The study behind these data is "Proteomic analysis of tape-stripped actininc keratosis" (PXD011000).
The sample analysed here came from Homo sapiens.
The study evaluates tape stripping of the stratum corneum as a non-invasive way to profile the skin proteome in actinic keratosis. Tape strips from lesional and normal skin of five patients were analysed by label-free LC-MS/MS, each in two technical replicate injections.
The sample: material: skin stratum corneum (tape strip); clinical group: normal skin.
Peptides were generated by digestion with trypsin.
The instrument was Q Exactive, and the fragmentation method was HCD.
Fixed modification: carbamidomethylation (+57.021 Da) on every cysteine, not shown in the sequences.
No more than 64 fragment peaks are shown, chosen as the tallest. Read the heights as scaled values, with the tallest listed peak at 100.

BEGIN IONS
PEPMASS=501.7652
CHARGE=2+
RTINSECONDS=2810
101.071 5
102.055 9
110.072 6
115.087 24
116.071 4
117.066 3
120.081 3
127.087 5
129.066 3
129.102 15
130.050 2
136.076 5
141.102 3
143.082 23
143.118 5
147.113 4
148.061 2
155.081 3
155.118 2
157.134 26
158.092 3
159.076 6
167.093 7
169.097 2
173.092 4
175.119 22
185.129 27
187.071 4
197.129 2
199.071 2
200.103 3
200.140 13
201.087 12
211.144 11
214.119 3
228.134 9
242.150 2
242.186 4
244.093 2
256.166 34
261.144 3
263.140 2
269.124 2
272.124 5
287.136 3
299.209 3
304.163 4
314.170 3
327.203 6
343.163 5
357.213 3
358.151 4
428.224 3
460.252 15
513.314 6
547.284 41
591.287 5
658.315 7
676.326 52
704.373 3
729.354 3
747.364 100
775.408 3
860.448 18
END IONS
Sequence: AAIAESGVER, firm, 99%
Calculated monoisotopic mass: 1001.5142 Da | Share of listed intensity explained: 70% | Taxon: Homo sapiens | Peptide ends: one end was not made by the enzyme
Assigned peaks:
102.06 → imm(E)
115.09 → a2
143.08 → b2
157.13 → AI-CO internal
158.09 → y1-NH3
173.09 → AE-CO internal
175.12 → y1
185.13 → AI internal
201.09 → AE internal
256.17 → b3
287.14 → y2-NH3
299.21 → a4
304.16 → y2
314.17 → IAE internal
327.20 → b4
460.25 → y4
547.28 → y5
658.32 → y6-H2O
676.33 → y6
729.35 → y7-H2O
747.36 → y7
860.45 → y8